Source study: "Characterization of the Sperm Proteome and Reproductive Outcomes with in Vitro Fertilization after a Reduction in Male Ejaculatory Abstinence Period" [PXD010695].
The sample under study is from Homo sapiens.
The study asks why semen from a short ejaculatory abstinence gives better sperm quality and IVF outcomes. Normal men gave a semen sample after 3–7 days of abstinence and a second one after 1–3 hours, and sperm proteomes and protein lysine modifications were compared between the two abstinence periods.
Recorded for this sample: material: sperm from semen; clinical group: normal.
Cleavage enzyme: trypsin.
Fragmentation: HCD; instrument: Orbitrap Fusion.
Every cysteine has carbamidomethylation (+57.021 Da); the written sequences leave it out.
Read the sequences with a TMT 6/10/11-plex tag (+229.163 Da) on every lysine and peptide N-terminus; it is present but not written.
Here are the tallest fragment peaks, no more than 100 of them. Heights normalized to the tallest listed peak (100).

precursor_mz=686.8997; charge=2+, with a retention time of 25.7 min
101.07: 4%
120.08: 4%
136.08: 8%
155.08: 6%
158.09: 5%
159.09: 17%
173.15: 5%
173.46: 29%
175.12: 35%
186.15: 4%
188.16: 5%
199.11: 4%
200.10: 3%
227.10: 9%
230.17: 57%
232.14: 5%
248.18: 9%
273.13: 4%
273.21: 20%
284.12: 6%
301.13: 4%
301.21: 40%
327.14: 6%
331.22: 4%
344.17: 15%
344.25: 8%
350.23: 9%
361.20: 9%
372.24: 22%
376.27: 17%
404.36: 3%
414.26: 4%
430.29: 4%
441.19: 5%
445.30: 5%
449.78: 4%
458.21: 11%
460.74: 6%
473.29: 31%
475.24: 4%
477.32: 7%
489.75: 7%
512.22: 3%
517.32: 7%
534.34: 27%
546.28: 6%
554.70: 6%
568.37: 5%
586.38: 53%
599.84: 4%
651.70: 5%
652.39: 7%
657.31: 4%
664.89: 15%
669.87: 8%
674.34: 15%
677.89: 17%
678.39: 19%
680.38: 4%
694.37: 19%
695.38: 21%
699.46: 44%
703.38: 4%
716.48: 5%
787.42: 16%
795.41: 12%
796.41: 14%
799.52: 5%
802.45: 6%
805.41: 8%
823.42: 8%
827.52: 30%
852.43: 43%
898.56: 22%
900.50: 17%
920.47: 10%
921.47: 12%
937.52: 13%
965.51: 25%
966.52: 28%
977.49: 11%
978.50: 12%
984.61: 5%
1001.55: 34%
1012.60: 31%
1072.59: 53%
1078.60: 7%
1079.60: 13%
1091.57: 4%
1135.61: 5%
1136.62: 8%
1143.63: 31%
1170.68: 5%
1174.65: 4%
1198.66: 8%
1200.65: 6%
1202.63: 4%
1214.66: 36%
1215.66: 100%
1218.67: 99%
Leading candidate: AATLIQANWR
Posterior probability: 0.99
Monoisotopic mass: 1371.7826 Da
Error: +1.7 ppm
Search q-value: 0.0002
Species: Homo sapiens
Ion assignments: {"230.17": "tag ion", "586.38": "b4", "1072.59": "y9", "699.46": "b5", "301.21": "b1", "175.12": "y1", "1001.55": "y8", "1012.60": "b8", "473.29": "b3", "827.52": "b6", "372.24": "b2", "898.56": "b7", "273.21": "a1", "678.39": "precursor-17^2", "900.50": "y7", "677.89": "precursor-18^2", "159.09": "imm. W", "787.42": "y6", "674.34": "y5", "344.17": "y2-17", "458.21": "y3-17", "361.20": "y2", "344.25": "a2", "546.28": "y4", "158.09": "y1-17", "568.37": "b4-18", "984.61": "a8", "799.52": "a6", "445.30": "a3", "657.31": "y5-17", "101.07": "imm. Q", "475.24": "y3"}
Apparently also in the isolation window: SSGEIVYCGQVFEK (3+), giving y1 376.27, y3 652.39, b5 703.38, b6 802.45, b7 965.51